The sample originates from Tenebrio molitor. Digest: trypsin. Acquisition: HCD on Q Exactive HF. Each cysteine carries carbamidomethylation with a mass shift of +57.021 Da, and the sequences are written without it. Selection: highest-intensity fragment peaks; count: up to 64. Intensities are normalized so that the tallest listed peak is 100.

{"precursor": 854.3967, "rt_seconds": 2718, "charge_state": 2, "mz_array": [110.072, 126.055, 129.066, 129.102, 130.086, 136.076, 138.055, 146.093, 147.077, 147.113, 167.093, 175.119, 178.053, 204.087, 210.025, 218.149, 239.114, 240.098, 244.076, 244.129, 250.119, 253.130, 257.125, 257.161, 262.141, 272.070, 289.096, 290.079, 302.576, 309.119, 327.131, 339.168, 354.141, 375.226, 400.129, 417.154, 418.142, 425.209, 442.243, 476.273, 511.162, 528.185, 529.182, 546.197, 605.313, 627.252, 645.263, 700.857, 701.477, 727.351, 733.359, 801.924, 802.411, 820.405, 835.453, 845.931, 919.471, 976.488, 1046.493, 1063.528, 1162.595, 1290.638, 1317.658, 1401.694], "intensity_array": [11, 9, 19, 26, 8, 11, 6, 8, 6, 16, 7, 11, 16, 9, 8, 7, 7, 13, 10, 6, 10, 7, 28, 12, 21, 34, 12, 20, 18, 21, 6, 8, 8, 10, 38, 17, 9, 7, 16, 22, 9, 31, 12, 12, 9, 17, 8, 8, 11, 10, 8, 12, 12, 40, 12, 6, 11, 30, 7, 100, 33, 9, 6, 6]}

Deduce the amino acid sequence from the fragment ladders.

At charge 2+, a precursor m/z of 854.3967 gives a neutral mass of 1706.779 Da.

The y series goes from the C-terminus, and its starting value is water plus a proton (19.018):
y1 147.113: +128.095 = K
y2 262.141: +115.028 = D
y3 375.226: +113.085 = L/I
y4 476.273: +101.047 = T
y5 605.313: +129.040 = E
y6 733.359: +128.046 = Q
y7 820.405: +87.046 = S
y8 919.471: +99.066 = V
y9 976.488: +57.017 = G
y10 1063.528: +87.040 = S
y11 1162.595: +99.067 = V
y12 1290.638: +128.043 = Q
End of the y ladder to MH+: 417.15 = an open gap

b ions read from the N-terminal end; the starting point is a proton (1.007):
b2 290.079: +289.072 = a gap (could be C(+57.02) + E, in either order)
b3 418.142: +128.063 = Q
b4 546.197: +128.055 = Q
b5 645.263: +99.066 = V

These steps get as far as [289.072 Da]QQVSGVSQETLDK, leaving the gaps open. L stands for leucine or isoleucine, which have the same mass.

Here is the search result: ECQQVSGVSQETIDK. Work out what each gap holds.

EC[Carbamidomethyl] weighs 289.073, for the gap of 289.072.
Peptide mass: 1706.778 Da (calculated).

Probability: 99%
Assignments: y10 at 1063.528 | y7 at 820.405 | b3-H2O at 400.129 | b2-H2O at 272.070 | y11 at 1162.595 | b4-H2O at 528.185 | y9 at 976.488 | internal-QQ at 257.125 | y1-H2O at 129.102 | y4 at 476.273 | y2 at 262.141 | b2 at 290.079 | internal-CQQ at 417.154 | b5-H2O at 627.252 | y1 at 147.113 | b4-NH3 at 529.182 | b4 at 546.197 | internal-CQ at 289.096 | y8 at 919.471 | y3 at 375.226 | b3 at 418.142 | y12 at 1290.638 | y5 at 605.313 | y6 at 733.359 | y13-H2O++ at 700.857 | b5 at 645.263 | y1-NH3 at 130.086 | y10-NH3 at 1046.493 | y2-H2O at 244.129 | y13-NH3 at 1401.694